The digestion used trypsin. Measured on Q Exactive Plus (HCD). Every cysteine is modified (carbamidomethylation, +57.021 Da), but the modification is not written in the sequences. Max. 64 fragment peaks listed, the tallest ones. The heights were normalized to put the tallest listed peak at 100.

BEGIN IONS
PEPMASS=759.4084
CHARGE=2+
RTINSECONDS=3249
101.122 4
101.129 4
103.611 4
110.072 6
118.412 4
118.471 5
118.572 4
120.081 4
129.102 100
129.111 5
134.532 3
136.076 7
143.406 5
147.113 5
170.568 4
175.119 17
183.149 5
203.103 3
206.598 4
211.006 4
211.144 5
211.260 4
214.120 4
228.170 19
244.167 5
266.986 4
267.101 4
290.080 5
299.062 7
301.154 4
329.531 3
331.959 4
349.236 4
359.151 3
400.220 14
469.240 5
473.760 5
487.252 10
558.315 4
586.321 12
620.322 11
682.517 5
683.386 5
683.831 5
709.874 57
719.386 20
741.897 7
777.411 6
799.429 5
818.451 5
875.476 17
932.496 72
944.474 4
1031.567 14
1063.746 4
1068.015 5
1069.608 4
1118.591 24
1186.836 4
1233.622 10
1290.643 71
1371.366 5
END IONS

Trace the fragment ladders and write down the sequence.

For precursor m/z 759.4084 and charge 2+: neutral mass 1516.802 Da.

In the y series, reading runs from the C-terminus and begins at water plus a proton (19.018):
y1 175.119: +156.101 = R
y? 620.322: +445.203 = an open gap
y? 719.386: +99.064 = V
y? 818.451: +99.065 = V
y? 875.476: +57.025 = G
y? 932.496: +57.020 = G
y? 1031.567: +99.071 = V
y? 1118.591: +87.024 = S
y? 1233.622: +115.031 = D
y? 1290.643: +57.021 = G
From the final y ion to the full peptide (MH+): 227.17 = perhaps K + V (order unknown)

b ions: N-terminus first, starting mass one proton (1.007):
b2 228.170: +227.163 = perhaps K + V (order unknown)
b4 400.220: +172.050 = perhaps D + G (order unknown)
b5 487.252: +87.032 = S
b6 586.321: +99.069 = V
b? 799.429: +213.108 = perhaps G + R, or N + V (order unknown)

So far the sequence reads [gap 227.163]GDSVGGVV[gap 445.203]R, with masses in place of the unread parts.

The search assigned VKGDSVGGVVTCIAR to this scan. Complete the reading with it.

VK accounts for the 227.163 gap (calc. 227.163).
TC(+57.02)IA accounts for the 445.203 gap (calc. 445.200).
The whole peptide comes to 1516.803 Da, against 1516.802 measured.

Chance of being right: 99%
Assigned peaks: 175.119 (y1); 211.144 (b2-NH3); 214.120 (int. VGG); 228.170 (b2); 400.220 (b4); 469.240 (b5-H2O); 487.252 (b5); 586.321 (b6); 620.322 (y5); 709.874 (y14^2+); 719.386 (y6); 799.429 (b9); 818.451 (y7); 875.476 (y8); 932.496 (y9); 1031.567 (y10); 1118.591 (y11); 1233.622 (y12); 1290.643 (y13)